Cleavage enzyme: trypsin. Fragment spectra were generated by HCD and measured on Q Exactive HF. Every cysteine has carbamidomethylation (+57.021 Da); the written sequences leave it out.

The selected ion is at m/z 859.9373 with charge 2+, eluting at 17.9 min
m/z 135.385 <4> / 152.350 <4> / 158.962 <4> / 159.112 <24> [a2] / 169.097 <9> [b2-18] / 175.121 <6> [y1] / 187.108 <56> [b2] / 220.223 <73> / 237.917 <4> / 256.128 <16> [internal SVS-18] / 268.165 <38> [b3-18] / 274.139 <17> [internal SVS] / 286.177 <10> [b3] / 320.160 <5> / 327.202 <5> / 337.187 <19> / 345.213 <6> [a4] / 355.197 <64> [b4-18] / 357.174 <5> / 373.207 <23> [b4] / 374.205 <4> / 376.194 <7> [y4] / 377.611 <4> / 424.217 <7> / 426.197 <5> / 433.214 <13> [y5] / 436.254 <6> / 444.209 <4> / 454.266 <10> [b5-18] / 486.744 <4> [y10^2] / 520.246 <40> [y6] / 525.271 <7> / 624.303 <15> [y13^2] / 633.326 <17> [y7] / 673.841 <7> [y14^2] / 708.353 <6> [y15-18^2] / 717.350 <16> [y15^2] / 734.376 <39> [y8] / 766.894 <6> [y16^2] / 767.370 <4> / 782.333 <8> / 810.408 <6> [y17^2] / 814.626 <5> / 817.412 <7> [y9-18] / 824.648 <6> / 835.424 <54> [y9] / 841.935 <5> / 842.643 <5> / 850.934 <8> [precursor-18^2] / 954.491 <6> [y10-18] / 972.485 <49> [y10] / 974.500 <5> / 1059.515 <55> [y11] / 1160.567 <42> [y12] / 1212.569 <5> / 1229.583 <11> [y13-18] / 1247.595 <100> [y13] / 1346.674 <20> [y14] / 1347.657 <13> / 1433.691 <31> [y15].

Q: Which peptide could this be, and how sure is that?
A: VSVSVSTSHTTISGGGSR 99%